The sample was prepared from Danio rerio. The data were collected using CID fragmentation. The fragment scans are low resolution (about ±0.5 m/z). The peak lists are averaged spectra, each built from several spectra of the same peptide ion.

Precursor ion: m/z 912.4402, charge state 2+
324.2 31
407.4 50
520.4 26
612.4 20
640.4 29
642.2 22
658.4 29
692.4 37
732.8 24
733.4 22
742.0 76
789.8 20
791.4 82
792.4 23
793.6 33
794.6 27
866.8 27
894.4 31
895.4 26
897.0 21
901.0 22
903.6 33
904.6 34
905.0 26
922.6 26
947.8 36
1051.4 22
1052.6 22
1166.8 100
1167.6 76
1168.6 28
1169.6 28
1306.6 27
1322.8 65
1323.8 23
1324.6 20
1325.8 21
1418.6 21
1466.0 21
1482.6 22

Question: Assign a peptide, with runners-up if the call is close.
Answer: EIVC(+57.02)GVDEETGDIFLK [high]

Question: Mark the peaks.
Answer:
y3 +FLK 407.4
y4 +I 520.4
y6 +GD 692.4
y7 +T 793.6
y8 +E 922.6
y10 +DE 1166.8
y12 +GV 1322.8
y13²⁺ +C(+57.02) 742.0
y14²⁺ +V 791.4
b6 658.4
b6-H2O 640.4
precursor-H2O²⁺ 903.6
y12+i 1323.8

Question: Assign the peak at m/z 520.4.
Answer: The identity of the m/z 520.4 peak is y4: the last 4 residues (IFLK), charge 1+.